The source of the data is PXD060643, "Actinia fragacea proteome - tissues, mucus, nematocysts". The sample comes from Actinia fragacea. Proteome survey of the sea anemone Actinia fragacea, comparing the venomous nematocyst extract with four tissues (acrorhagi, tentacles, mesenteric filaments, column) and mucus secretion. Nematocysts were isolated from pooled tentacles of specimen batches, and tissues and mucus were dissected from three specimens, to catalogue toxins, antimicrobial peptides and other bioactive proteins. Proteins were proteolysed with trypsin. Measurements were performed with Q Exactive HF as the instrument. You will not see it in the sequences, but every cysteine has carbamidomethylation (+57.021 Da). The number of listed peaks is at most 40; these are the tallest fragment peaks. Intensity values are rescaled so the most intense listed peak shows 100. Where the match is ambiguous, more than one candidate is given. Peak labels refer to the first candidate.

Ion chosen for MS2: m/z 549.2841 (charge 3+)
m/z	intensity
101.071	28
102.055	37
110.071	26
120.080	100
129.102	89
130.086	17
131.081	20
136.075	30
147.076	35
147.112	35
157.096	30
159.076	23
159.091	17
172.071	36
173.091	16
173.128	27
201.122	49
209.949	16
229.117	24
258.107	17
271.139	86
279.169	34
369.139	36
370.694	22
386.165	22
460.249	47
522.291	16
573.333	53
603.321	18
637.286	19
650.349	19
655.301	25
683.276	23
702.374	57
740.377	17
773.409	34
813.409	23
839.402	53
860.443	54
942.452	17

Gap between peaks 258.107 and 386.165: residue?
The gap amounts to 128.058; the matching residue is glutamine (Q) at residue mass 128.059.

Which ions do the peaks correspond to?
a1: 101.071
Imm-E: 102.055
y1-H2O: 129.102
y1-NH3: 130.086
y1: 147.112
y2-NH3: 201.122
b2: 258.107
b3-NH3: 369.139
b3: 386.165
y4: 460.249
y5: 573.333
b6-H2O: 655.301
y6: 702.374
y7: 773.409
y8: 860.443

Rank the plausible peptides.
QEQLSSLSAELNQAK (confidence 0.99)

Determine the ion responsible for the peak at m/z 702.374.
The peak at m/z 702.374 comes from y6, that is, the last 6 residues (ELNQAK), charge 1+.

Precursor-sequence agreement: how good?
-0.9 ppm, based on a calculated m/z of 549.2846.